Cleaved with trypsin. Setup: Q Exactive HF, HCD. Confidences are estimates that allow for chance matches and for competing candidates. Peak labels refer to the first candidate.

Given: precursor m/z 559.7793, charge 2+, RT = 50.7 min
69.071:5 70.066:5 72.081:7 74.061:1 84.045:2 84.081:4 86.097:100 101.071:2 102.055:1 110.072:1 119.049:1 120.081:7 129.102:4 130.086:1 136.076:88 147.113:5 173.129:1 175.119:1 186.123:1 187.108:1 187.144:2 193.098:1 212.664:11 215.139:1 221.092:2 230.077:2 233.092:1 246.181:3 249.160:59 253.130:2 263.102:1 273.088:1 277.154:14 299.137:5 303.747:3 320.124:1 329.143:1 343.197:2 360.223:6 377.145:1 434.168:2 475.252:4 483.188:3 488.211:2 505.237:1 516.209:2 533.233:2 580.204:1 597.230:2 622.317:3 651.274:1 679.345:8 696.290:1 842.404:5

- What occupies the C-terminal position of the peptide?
  Residue: lysine (K).

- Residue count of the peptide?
  Its length is 9 residues.

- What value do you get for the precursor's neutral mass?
  From (m/z − 1.00728) × 2 we get 1117.544 Da.

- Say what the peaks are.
  147.11 is y1+ +K; 246.18 is y2+ +V; 360.22 is y3+ +N; 475.25 is y4+ +D; 622.32 is y5+ +F; 679.35 is y6+ +G; 842.40 is y7+ +Y; 277.15 is b2+ +IY; 129.10 is y1-H2O+; 130.09 is y1-NH3+; 343.20 is y3-NH3+; 249.16 is a2+; 193.10 is internal YG-CO; 221.09 is internal YG; 230.08 is internal DN; 263.10 is internal FD; 320.12 is internal GFD; 329.14 is internal DNV; 377.15 is internal FDN; 434.17 is internal GFDN; 483.19 is internal YGFD; 72.08 is Imm-V; 84.08 is Imm-K-NH3; 86.10 is Imm-L/I; 120.08 is Imm-F; 136.08 is Imm-Y

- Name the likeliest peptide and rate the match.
  IYYGFDNVK
Match confidence: 0.99

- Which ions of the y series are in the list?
  y1, y2, y3, y4, y5, y6 and y7.